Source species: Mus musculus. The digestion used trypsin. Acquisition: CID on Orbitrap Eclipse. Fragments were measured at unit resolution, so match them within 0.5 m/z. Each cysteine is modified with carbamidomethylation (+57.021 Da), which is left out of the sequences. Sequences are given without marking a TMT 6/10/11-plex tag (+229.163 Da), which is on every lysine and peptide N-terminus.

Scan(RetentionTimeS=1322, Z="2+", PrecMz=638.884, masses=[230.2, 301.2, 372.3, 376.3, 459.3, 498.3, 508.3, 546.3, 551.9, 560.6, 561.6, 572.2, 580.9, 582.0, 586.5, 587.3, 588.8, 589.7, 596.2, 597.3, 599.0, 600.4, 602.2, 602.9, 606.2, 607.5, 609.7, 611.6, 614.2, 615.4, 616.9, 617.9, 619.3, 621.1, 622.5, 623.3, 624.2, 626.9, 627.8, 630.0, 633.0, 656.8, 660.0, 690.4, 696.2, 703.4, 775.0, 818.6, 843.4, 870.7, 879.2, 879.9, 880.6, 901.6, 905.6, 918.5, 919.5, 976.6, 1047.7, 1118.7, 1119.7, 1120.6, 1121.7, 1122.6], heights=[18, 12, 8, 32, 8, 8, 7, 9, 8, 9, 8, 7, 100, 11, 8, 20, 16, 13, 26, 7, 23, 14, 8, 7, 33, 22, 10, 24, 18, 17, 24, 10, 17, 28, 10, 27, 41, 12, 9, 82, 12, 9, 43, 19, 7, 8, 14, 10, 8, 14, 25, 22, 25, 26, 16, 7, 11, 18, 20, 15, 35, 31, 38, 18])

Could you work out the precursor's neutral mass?
1275.753 Da, calculated as (m/z − 1.00728) × 2.

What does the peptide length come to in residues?
A total of 9 residues.

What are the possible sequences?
{"AASQGSGLK": 0.99}

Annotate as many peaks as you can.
[(301.2, "b1"), (372.3, "b2"), (376.3, "y1"), (459.3, "b3"), (546.3, "y3"), (587.3, "b4"), (630.0, "parent-H2O^2+"), (690.4, "y5"), (703.4, "a6"), (818.6, "y6"), (901.6, "b8"), (905.6, "y7"), (976.6, "y8")]

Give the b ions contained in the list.
b1, b2, b3, b4 and b8.